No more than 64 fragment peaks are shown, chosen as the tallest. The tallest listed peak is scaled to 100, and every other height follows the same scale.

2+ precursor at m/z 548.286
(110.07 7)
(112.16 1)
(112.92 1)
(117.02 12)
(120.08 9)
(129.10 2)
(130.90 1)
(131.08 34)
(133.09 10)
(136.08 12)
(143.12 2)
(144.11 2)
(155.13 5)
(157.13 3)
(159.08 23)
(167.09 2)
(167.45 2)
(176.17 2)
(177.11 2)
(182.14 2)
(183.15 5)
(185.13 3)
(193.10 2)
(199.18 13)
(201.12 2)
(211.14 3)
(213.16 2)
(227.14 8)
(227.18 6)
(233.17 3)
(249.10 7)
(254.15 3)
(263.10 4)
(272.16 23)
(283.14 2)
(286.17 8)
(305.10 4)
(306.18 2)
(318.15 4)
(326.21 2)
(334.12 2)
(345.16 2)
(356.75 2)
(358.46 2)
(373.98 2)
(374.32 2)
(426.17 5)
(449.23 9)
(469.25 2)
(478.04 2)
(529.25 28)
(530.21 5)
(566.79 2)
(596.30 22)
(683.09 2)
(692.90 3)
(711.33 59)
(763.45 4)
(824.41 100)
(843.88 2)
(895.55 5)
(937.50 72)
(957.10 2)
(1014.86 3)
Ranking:
1. SALLDFYMK[Label:13C(6)15N(2)] (confidence 99%)
Chemical formula: C45[13C]6H78N8[15N]2O14S | Share of listed intensity explained: 72% | Backbone bonds with an ion: 7 of 8 | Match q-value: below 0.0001 | Observed mass: 1094.557 Da
Peaks accounted for: 120.08 = imm F; 131.08 = a2+; 136.08 = imm Y; 155.13 = y1+; 157.13 = internal AL-CO; 159.08 = b2+; 185.13 = internal AL; 199.18 = internal LL-CO; 227.18 = internal LL; 254.15 = b3-H2O+; 263.10 = internal DF; 272.16 = b3+; 286.17 = y2+; 426.17 = internal DFY; 449.23 = y3+; 469.25 = y7++; 596.30 = y4+; 711.33 = y5+; 824.41 = y6+; 937.50 = y7+

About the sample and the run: The sample is from Homo sapiens. The sample: strain: Jurkat T cells with heavy-labelled Raji B cells; material: PD-1-OST affinity-purified complexes from cell lysate; extract: Strep-Tactin affinity purification. The digest was prepared with trypsin. Spectra from Orbitrap Fusion Lumos. Peaks come from MaxQuant's processed lists, in which most multiply charged fragments are given as 1+.